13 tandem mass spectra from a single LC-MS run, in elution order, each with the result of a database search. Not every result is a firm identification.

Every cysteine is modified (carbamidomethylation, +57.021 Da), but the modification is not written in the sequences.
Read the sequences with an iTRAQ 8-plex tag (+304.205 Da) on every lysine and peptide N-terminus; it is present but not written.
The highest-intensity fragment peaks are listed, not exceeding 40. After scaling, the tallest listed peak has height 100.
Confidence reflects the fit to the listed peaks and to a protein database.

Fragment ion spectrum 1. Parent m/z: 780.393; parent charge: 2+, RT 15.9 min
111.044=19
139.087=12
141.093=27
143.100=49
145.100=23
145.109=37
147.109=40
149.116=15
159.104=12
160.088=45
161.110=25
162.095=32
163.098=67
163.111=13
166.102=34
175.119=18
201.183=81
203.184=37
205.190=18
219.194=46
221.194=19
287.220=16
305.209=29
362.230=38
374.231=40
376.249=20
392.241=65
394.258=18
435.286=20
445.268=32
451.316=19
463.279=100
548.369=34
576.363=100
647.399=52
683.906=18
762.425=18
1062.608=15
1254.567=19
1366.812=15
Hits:
* GISAGNSQN[+0.9840]SYR via the M+1 peak (less likely)
* GISAGNSQ[+0.9840]NSYR via the M+1 peak (less likely)
* GISAGNSQNSYR via the M+2 peak (less likely)
* GISAGN[+0.9840]SQNSYR via the M+1 peak (less likely)
Deamidation and a 13C precursor both add about 1 Da.
Marked peaks, assuming the first:
111.044=19 "?"
139.087=12 "?"
141.093=27 "?"
143.100=49 "?"
145.100=23 "?"
145.109=37 "?"
147.109=40 "?"
149.116=15 "?"
159.104=12 "?"
160.088=45 "?"
161.110=25 "?"
162.095=32 "?"
163.098=67 "?"
163.111=13 "?"
166.102=34 "?"
175.119=18 "y1"
201.183=81 "?"
203.184=37 "?"
205.190=18 "?"
219.194=46 "?"
221.194=19 "?"
287.220=16 "?"
305.209=29 "?"
362.230=38 "b1"
374.231=40 "?"
376.249=20 "?"
392.241=65 "?"
394.258=18 "?"
435.286=20 "?"
445.268=32 "?"
451.316=19 "?"
463.279=100 "?"
548.369=34 "?"
576.363=100 "?"
647.399=52 "?"
683.906=18 "?"
762.425=18 "?"
1062.608=15 "?"
1254.567=19 "?"
1366.812=15 "?"

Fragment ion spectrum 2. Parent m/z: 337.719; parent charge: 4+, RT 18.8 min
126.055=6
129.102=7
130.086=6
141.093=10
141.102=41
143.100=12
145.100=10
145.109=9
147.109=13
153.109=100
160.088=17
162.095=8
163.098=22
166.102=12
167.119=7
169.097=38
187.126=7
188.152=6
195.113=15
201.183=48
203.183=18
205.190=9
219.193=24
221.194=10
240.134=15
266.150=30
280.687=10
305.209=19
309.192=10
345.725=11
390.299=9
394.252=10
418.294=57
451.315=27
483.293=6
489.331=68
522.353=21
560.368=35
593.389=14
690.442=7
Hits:
* LAAPPAAK via the M+1 peak (almost certain)
Marked peaks:
126.055=6 "?"
129.102=7 "?"
130.086=6 "?"
141.093=10 "?"
141.102=41 "?"
143.100=12 "?"
145.100=10 "?"
145.109=9 "?"
147.109=13 "?"
153.109=100 "?"
160.088=17 "?"
162.095=8 "?"
163.098=22 "?"
166.102=12 "?"
167.119=7 "?"
169.097=38 "?"
187.126=7 "?"
188.152=6 "?"
195.113=15 "?"
201.183=48 "?"
203.183=18 "?"
205.190=9 "?"
219.193=24 "?"
221.194=10 "?"
240.134=15 "int AAP"
266.150=30 "int APP"
280.687=10 "?"
305.209=19 "whole tag"
309.192=10 "?"
345.725=11 "y4 2+"
390.299=9 "a1"
394.252=10 "y5 2+"
418.294=57 "b1"
451.315=27 "y1"
483.293=6 "?"
489.331=68 "b2"
522.353=21 "y2"
560.368=35 "b3"
593.389=14 "y3"
690.442=7 "y4"

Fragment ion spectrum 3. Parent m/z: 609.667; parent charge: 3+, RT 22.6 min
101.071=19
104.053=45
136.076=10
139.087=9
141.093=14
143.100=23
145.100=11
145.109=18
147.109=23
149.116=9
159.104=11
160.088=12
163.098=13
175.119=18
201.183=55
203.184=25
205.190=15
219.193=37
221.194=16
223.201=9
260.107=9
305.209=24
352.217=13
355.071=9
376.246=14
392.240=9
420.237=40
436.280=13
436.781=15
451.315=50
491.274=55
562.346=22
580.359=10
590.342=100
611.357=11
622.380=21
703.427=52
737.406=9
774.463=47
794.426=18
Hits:
* DAVLAMQGN[+0.9840]GNK (highly likely)
Marked peaks:
101.071=19 "Imm-Q"
104.053=45 "Imm-M"
136.076=10 "?"
139.087=9 "?"
141.093=14 "?"
143.100=23 "?"
145.100=11 "?"
145.109=18 "?"
147.109=23 "?"
149.116=9 "?"
159.104=11 "?"
160.088=12 "?"
163.098=13 "?"
175.119=18 "?"
201.183=55 "?"
203.184=25 "?"
205.190=15 "?"
219.193=37 "?"
221.194=16 "?"
223.201=9 "?"
260.107=9 "int MQ"
305.209=24 "whole tag"
352.217=13 "?"
355.071=9 "?"
376.246=14 "?"
392.240=9 "a1"
420.237=40 "b1"
436.280=13 "?"
436.781=15 "?"
451.315=50 "y1"
491.274=55 "b2"
562.346=22 "a3"
580.359=10 "?"
590.342=100 "b3"
611.357=11 "?"
622.380=21 "y3"
703.427=52 "b4"
737.406=9 "y4"
774.463=47 "b5"
794.426=18 "y5"

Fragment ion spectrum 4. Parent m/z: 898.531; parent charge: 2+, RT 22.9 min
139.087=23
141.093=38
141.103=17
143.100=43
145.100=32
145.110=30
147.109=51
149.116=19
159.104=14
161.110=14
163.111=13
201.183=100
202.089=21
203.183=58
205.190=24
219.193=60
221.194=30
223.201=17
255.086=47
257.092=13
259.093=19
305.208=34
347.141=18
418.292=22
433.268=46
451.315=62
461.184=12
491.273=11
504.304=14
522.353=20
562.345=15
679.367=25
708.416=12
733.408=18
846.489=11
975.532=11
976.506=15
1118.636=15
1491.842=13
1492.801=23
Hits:
* QATQLEQAVAK via the M+1 peak (almost certain)
Marked peaks:
139.087=23 "?"
141.093=38 "?"
141.103=17 "?"
143.100=43 "?"
145.100=32 "?"
145.110=30 "?"
147.109=51 "?"
149.116=19 "?"
159.104=14 "?"
161.110=14 "?"
163.111=13 "?"
201.183=100 "?"
202.089=21 "?"
203.183=58 "?"
205.190=24 "?"
219.193=60 "?"
221.194=30 "?"
223.201=17 "?"
255.086=47 "?"
257.092=13 "?"
259.093=19 "?"
305.208=34 "whole tag"
347.141=18 "?"
418.292=22 "?"
433.268=46 "b1"
451.315=62 "y1"
461.184=12 "?"
491.273=11 "?"
504.304=14 "b2"
522.353=20 "y2"
562.345=15 "?"
679.367=25 "?"
708.416=12 "?"
733.408=18 "b4"
846.489=11 "b5"
975.532=11 "b6"
976.506=15 "?"
1118.636=15 "?"
1491.842=13 "?"
1492.801=23 "?"

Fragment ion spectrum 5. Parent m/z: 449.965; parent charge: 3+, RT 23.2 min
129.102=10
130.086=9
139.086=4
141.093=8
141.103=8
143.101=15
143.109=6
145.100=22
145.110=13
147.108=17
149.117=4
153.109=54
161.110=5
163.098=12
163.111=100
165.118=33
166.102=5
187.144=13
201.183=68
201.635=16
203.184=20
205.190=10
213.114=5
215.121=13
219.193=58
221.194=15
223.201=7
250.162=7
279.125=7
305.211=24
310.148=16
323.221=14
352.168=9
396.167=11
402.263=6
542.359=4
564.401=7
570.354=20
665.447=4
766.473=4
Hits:
* PPALTIK (about even)
Marked peaks:
129.102=10 "?"
130.086=9 "?"
139.086=4 "?"
141.093=8 "?"
141.103=8 "?"
143.101=15 "?"
143.109=6 "?"
145.100=22 "?"
145.110=13 "?"
147.108=17 "?"
149.117=4 "?"
153.109=54 "?"
161.110=5 "?"
163.098=12 "?"
163.111=100 "?"
165.118=33 "?"
166.102=5 "?"
187.144=13 "?"
201.183=68 "?"
201.635=16 "?"
203.184=20 "?"
205.190=10 "?"
213.114=5 "?"
215.121=13 "?"
219.193=58 "?"
221.194=15 "?"
223.201=7 "?"
250.162=7 "?"
279.125=7 "?"
305.211=24 "whole tag"
310.148=16 "?"
323.221=14 "?"
352.168=9 "?"
396.167=11 "?"
402.263=6 "b1"
542.359=4 "a3"
564.401=7 "y2"
570.354=20 "b3"
665.447=4 "y3"
766.473=4 "b5-H2O"

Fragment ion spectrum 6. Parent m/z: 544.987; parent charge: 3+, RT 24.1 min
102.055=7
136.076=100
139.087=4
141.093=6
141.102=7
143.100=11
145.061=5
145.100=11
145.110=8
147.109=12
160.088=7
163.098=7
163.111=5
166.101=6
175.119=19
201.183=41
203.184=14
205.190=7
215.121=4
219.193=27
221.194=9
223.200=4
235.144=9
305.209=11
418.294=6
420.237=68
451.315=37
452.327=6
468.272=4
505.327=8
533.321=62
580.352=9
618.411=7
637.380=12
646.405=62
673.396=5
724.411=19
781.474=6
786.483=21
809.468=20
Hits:
* DIIYVSGEK via the M+1 peak (almost certain)
Marked peaks:
102.055=7 "Imm-E"
136.076=100 "Imm-Y"
139.087=4 "?"
141.093=6 "?"
141.102=7 "?"
143.100=11 "?"
145.061=5 "int SG"
145.100=11 "?"
145.110=8 "?"
147.109=12 "?"
160.088=7 "?"
163.098=7 "?"
163.111=5 "?"
166.101=6 "?"
175.119=19 "?"
201.183=41 "?"
203.184=14 "?"
205.190=7 "?"
215.121=4 "?"
219.193=27 "?"
221.194=9 "?"
223.200=4 "?"
235.144=9 "?"
305.209=11 "whole tag"
418.294=6 "?"
420.237=68 "b1"
451.315=37 "y1"
452.327=6 "?"
468.272=4 "?"
505.327=8 "a2"
533.321=62 "b2"
580.352=9 "y2"
618.411=7 "a3"
637.380=12 "y3"
646.405=62 "b3"
673.396=5 "?"
724.411=19 "y4"
781.474=6 "a4"
786.483=21 "?"
809.468=20 "b4"

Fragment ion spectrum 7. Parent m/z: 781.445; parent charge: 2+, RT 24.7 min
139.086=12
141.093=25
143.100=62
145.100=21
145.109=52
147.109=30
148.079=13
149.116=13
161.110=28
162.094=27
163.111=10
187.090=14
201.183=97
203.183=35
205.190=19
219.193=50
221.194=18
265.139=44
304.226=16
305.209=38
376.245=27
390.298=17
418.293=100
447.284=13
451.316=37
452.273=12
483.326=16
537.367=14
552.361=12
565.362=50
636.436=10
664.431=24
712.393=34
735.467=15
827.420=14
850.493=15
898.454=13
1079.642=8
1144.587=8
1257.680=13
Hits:
* LFVAN[+0.9840]CTK (almost certain)
Marked peaks:
139.086=12 "?"
141.093=25 "?"
143.100=62 "?"
145.100=21 "?"
145.109=52 "?"
147.109=30 "?"
148.079=13 "?"
149.116=13 "?"
161.110=28 "?"
162.094=27 "?"
163.111=10 "?"
187.090=14 "?"
201.183=97 "?"
203.183=35 "?"
205.190=19 "?"
219.193=50 "?"
221.194=18 "?"
265.139=44 "?"
304.226=16 "?"
305.209=38 "whole tag"
376.245=27 "?"
390.298=17 "a1"
418.293=100 "b1"
447.284=13 "?"
451.316=37 "y1"
452.273=12 "?"
483.326=16 "?"
537.367=14 "a2"
552.361=12 "y2"
565.362=50 "b2"
636.436=10 "a3"
664.431=24 "b3"
712.393=34 "y3"
735.467=15 "b4"
827.420=14 "y4"
850.493=15 "b5"
898.454=13 "y5"
1079.642=8 "?"
1144.587=8 "y7"
1257.680=13 "?"

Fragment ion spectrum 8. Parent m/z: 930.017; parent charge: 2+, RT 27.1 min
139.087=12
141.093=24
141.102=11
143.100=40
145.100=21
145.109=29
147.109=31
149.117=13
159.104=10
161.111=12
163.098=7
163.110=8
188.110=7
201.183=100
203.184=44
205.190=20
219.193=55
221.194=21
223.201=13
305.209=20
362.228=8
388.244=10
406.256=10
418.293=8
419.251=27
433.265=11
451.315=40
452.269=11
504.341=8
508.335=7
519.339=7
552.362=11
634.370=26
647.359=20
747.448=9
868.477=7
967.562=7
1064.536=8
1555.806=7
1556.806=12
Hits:
* TLDISDDELTK via the M+1 peak (highly likely)
Marked peaks:
139.087=12 "?"
141.093=24 "?"
141.102=11 "?"
143.100=40 "?"
145.100=21 "?"
145.109=29 "?"
147.109=31 "?"
149.117=13 "?"
159.104=10 "?"
161.111=12 "?"
163.098=7 "?"
163.110=8 "?"
188.110=7 "?"
201.183=100 "?"
203.184=44 "?"
205.190=20 "?"
219.193=55 "?"
221.194=21 "?"
223.201=13 "?"
305.209=20 "whole tag"
362.228=8 "?"
388.244=10 "?"
406.256=10 "b1"
418.293=8 "?"
419.251=27 "?"
433.265=11 "?"
451.315=40 "y1"
452.269=11 "?"
504.341=8 "?"
508.335=7 "?"
519.339=7 "b2"
552.362=11 "y2"
634.370=26 "b3"
647.359=20 "?"
747.448=9 "b4"
868.477=7 "?"
967.562=7 "?"
1064.536=8 "b7"
1555.806=7 "?"
1556.806=12 "?"

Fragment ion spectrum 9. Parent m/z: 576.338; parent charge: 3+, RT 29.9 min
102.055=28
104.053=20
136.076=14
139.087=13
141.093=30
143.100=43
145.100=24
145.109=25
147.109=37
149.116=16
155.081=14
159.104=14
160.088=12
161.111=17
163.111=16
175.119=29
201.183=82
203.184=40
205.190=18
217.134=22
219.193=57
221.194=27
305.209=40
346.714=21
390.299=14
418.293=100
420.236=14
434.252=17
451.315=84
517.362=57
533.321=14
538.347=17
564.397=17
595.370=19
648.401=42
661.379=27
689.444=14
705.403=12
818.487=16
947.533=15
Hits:
* IVMLTN[+0.9840]GPGSK via the M+1 peak (highly likely)
Marked peaks:
102.055=28 "?"
104.053=20 "Imm-M"
136.076=14 "?"
139.087=13 "?"
141.093=30 "?"
143.100=43 "?"
145.100=24 "?"
145.109=25 "?"
147.109=37 "?"
149.116=16 "?"
155.081=14 "?"
159.104=14 "?"
160.088=12 "?"
161.111=17 "?"
163.111=16 "?"
175.119=29 "?"
201.183=82 "?"
203.184=40 "?"
205.190=18 "?"
217.134=22 "?"
219.193=57 "?"
221.194=27 "?"
305.209=40 "whole tag"
346.714=21 "y4 2+"
390.299=14 "a1"
418.293=100 "b1"
420.236=14 "?"
434.252=17 "?"
451.315=84 "y1"
517.362=57 "b2"
533.321=14 "?"
538.347=17 "y2"
564.397=17 "?"
595.370=19 "y3"
648.401=42 "b3"
661.379=27 "?"
689.444=14 "?"
705.403=12 "?"
818.487=16 "?"
947.533=15 "?"

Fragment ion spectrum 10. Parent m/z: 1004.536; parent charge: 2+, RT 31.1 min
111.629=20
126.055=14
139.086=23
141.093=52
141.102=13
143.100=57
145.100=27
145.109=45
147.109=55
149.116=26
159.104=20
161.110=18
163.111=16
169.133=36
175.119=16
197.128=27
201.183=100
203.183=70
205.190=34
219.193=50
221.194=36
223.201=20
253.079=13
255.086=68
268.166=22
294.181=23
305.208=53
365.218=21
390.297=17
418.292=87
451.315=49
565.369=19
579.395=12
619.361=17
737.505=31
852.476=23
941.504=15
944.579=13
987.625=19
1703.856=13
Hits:
* IFSAQ[+0.9840]VDGVCSSK via the M+1 peak (less likely)
Marked peaks:
111.629=20 "?"
126.055=14 "?"
139.086=23 "?"
141.093=52 "?"
141.102=13 "?"
143.100=57 "?"
145.100=27 "?"
145.109=45 "?"
147.109=55 "?"
149.116=26 "?"
159.104=20 "?"
161.110=18 "?"
163.111=16 "?"
169.133=36 "?"
175.119=16 "?"
197.128=27 "?"
201.183=100 "?"
203.183=70 "?"
205.190=34 "?"
219.193=50 "?"
221.194=36 "?"
223.201=20 "?"
253.079=13 "?"
255.086=68 "?"
268.166=22 "?"
294.181=23 "?"
305.208=53 "?"
365.218=21 "?"
390.297=17 "a1"
418.292=87 "b1"
451.315=49 "y1"
565.369=19 "b2"
579.395=12 "?"
619.361=17 "?"
737.505=31 "?"
852.476=23 "b5"
941.504=15 "y6"
944.579=13 "?"
987.625=19 "?"
1703.856=13 "?"

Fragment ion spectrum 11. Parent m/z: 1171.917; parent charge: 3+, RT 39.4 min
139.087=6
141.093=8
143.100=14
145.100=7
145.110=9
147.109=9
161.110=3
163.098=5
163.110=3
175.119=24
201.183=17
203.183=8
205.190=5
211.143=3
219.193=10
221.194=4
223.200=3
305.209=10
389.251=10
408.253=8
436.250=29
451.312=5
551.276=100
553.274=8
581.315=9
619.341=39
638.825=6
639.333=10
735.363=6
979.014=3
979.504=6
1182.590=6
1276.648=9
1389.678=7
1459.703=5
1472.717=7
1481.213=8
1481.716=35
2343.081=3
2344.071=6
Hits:
* MN[+0.9840]PSPESTFVCPIIIEDDRTGLDTETIR via the M+2 peak (highly likely)
Marked peaks:
139.087=6 "?"
141.093=8 "?"
143.100=14 "?"
145.100=7 "?"
145.110=9 "?"
147.109=9 "?"
161.110=3 "?"
163.098=5 "?"
163.110=3 "?"
175.119=24 "y1"
201.183=17 "?"
203.183=8 "?"
205.190=5 "?"
211.143=3 "int PI"
219.193=10 "?"
221.194=4 "?"
223.200=3 "?"
305.209=10 "?"
389.251=10 "y3"
408.253=8 "a1"
436.250=29 "b1"
451.312=5 "?"
551.276=100 "b2"
553.274=8 "?"
581.315=9 "y10 2+"
619.341=39 "y5"
638.825=6 "y11 2+"
639.333=10 "?"
735.363=6 "b4"
979.014=3 "y17 2+"
979.504=6 "?"
1182.590=6 "?"
1276.648=9 "y11"
1389.678=7 "b22 2+"
1459.703=5 "?"
1472.717=7 "y26-NH3 2+"
1481.213=8 "y26 2+"
1481.716=35 "y26 2+ isotope"
2343.081=3 "?"
2344.071=6 "?"

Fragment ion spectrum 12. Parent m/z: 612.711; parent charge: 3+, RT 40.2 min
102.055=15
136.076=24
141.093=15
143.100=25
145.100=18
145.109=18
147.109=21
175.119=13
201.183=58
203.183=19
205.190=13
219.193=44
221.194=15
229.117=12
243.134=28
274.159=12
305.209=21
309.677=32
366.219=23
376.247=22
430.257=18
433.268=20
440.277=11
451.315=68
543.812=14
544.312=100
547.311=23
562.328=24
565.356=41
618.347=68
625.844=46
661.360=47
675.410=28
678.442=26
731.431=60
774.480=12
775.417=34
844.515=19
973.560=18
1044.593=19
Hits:
* QNAILEPIISK via the M+2 peak (almost certain)
Marked peaks:
102.055=15 "Imm-E"
136.076=24 "?"
141.093=15 "?"
143.100=25 "?"
145.100=18 "?"
145.109=18 "?"
147.109=21 "?"
175.119=13 "?"
201.183=58 "?"
203.183=19 "?"
205.190=13 "?"
219.193=44 "?"
221.194=15 "?"
229.117=12 "?"
243.134=28 "?"
274.159=12 "?"
305.209=21 "whole tag"
309.677=32 "?"
366.219=23 "?"
376.247=22 "?"
430.257=18 "?"
433.268=20 "b1"
440.277=11 "?"
451.315=68 "y1"
543.812=14 "?"
544.312=100 "?"
547.311=23 "b2"
562.328=24 "?"
565.356=41 "?"
618.347=68 "b3"
625.844=46 "?"
661.360=47 "?"
675.410=28 "?"
678.442=26 "?"
731.431=60 "b4"
774.480=12 "?"
775.417=34 "?"
844.515=19 "b5"
973.560=18 "b6"
1044.593=19 "?"

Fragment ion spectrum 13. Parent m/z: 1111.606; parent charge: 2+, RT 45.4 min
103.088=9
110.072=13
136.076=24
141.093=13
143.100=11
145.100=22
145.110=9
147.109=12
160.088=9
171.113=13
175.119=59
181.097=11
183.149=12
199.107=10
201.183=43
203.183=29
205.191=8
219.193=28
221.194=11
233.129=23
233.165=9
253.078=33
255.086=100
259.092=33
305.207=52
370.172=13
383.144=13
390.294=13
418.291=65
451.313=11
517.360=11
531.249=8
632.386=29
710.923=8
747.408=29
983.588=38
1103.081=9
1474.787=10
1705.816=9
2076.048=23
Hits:
* LVDDYNVDLLLLGSPDR via the M+1 peak (highly likely)
Marked peaks:
103.088=9 "?"
110.072=13 "?"
136.076=24 "Imm-Y"
141.093=13 "?"
143.100=11 "?"
145.100=22 "?"
145.110=9 "?"
147.109=12 "?"
160.088=9 "?"
171.113=13 "?"
175.119=59 "y1"
181.097=11 "?"
183.149=12 "?"
199.107=10 "?"
201.183=43 "?"
203.183=29 "?"
205.191=8 "?"
219.193=28 "?"
221.194=11 "?"
233.129=23 "?"
233.165=9 "?"
253.078=33 "?"
255.086=100 "?"
259.092=33 "?"
305.207=52 "?"
370.172=13 "y3-NH3"
383.144=13 "?"
390.294=13 "a1"
418.291=65 "b1"
451.313=11 "?"
517.360=11 "b2"
531.249=8 "y5"
632.386=29 "b3"
710.923=8 "?"
747.408=29 "b4"
983.588=38 "y9"
1103.081=9 "?"
1474.787=10 "y13"
1705.816=9 "?"
2076.048=23 "?"

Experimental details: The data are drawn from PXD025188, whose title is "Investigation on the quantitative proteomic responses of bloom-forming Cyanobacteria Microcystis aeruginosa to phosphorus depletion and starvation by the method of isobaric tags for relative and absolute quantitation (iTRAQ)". Species of origin: Microcystis aeruginosa. Sample conditions: strain: FACHB-905; material: cells; medium: BG-11 with varied phosphorus; time: 7 days; mixed conditions: phosphorus 5.4 mg/L (2 replicates), 0.054 mg/L (3 replicates), 0 mg/L (3 replicates); fraction: SCX fraction 6. Proteolysis: trypsin. Setup: Q Exactive HF, HCD.